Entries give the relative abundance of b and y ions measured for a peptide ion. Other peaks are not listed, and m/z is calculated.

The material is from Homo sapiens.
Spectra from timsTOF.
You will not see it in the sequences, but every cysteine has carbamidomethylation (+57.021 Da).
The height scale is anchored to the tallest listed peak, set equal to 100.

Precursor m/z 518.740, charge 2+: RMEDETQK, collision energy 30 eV
417.191, 55 b3
505.262, 51 y4
532.218, 100 b4
620.289, 79 y5
661.261, 18 b5
749.331, 58 y6
762.309, 41 b6
890.367, 75 b7

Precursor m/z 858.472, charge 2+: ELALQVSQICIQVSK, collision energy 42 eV
234.145, 100 y2
243.134, 32 b2
314.171, 76 b3
333.213, 14 y3
427.255, 48 b4
461.272, 62 y4
555.314, 56 b5
654.382, 72 b6
734.387, 34 y6
741.414, 34 b7
847.471, 46 y7
869.473, 23 b8
975.529, 68 y8
982.557, 35 b9
1062.561, 93 y9
1142.587, 65 b10
1161.630, 92 y10
1289.688, 41 y11
1402.772, 55 y12
1473.809, 6 y13

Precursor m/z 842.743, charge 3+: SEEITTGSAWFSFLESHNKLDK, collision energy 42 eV
346.124, 71 b3
375.224, 48 y3
459.209, 100 b4
503.319, 39 y4
542.293, 56 y9++
560.256, 38 b5
617.362, 30 y5
718.325, 30 b7
732.878, 48 y12++
754.421, 25 y6
825.917, 41 y13++
841.453, 49 y7
861.436, 64 y14++
876.395, 24 b9
904.952, 47 y15++
933.463, 24 y16++
955.434, 12 b17++
983.987, 47 y17++
1034.510, 63 y18++
1083.579, 20 y9
1091.052, 21 y19++
1133.045, 53 b20++
1155.574, 63 y20++
1317.680, 21 y11
1464.748, 5 y12

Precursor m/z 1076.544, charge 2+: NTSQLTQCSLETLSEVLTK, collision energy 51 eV
645.320, 96 b6
676.388, 44 y6
789.472, 31 y7
1020.441, 93 b9
1219.678, 44 y11
1379.709, 100 y12
1608.815, 52 y14

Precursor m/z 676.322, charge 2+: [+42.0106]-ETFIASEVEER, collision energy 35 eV
433.204, 47 y3
532.273, 20 y4
604.298, 33 b5
691.330, 48 b6
748.347, 100 y6
820.372, 28 b7
919.441, 17 b8

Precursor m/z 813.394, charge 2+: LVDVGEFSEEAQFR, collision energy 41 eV
328.187, 97 b3
450.246, 26 y3
484.277, 100 b5
613.319, 91 b6
650.326, 90 y5
779.368, 44 y6
866.400, 81 y7
1013.469, 73 y8
1199.533, 81 y10
1298.601, 35 y11
1413.628, 73 y12

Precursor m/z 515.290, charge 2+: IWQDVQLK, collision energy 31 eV
300.171, 37 b2
487.324, 79 y4
602.351, 100 y5
730.409, 11 y6
770.383, 67 b6
883.467, 10 b7
916.489, 57 y7

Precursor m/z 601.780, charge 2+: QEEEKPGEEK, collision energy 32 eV
387.151, 21 b3
559.272, 77 y5
687.367, 100 y6
816.410, 47 y7
945.452, 10 y8

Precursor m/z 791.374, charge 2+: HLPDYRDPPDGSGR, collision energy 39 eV
376.194, 10 y4
588.274, 100 y6
685.326, 84 y7
782.394, 33 b6
897.421, 58 b7
956.454, 88 y9
1206.554, 27 b10

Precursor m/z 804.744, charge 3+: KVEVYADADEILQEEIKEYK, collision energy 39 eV
310.176, 48 y2
357.213, 61 b3
439.219, 65 y3
456.282, 67 b4
469.745, 89 y7++
496.240, 17 b9++
533.774, 70 y8++
560.761, 78 b10++
567.314, 87 y4
590.316, 98 y9++
617.304, 7 b11++
619.345, 34 b5
646.858, 83 y10++
680.398, 50 y5
690.382, 54 b6
711.380, 82 y11++
737.875, 99 b13++
768.893, 67 y12++
804.412, 70 y13++
805.409, 98 b7
809.440, 52 y6
861.925, 57 y14++
876.446, 37 b8
897.444, 49 y15++
923.459, 39 b16++
938.483, 100 y7
978.975, 72 y16++
991.473, 64 b9
1028.510, 25 y17++
1052.028, 55 b18++
1066.542, 48 y8
1093.031, 69 y18++
1120.516, 52 b10
1133.560, 57 b19++
1142.565, 48 y19++
1179.626, 59 y9
1233.600, 20 b11
1346.684, 9 b12
1421.752, 16 y11

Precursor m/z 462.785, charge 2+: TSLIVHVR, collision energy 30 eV
411.246, 40 y3
415.255, 44 b4
510.315, 100 y4
623.399, 65 y5
651.382, 28 b6
736.483, 35 y6
750.451, 50 b7
823.515, 54 y7

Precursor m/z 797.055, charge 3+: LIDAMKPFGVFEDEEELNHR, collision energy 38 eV
342.202, 57 b3
399.199, 74 y6++
413.239, 100 b4
458.752, 58 b8++
463.720, 94 y7++
521.233, 75 y8++
539.305, 32 y4
544.280, 30 b5
659.289, 65 y10++
668.347, 48 y5
672.375, 17 b6
732.366, 58 b13++
796.887, 86 b14++
797.390, 69 y6
859.394, 69 y14++
923.442, 46 y15++
926.433, 49 y7
973.518, 31 b9
988.962, 68 y16++
1039.493, 25 b18++
1041.460, 53 y8
1072.586, 30 b10
1081.994, 42 y18++
1138.536, 52 y19++
1473.661, 26 y12

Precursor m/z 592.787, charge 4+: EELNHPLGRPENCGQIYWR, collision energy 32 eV
259.092, 41 b2
361.198, 29 y2
491.732, 80 y7++
524.262, 90 y3
623.278, 24 b5
637.346, 15 y4
765.404, 29 y5
768.362, 32 y12++
833.415, 66 b7
873.431, 100 y14++
1097.510, 18 b18++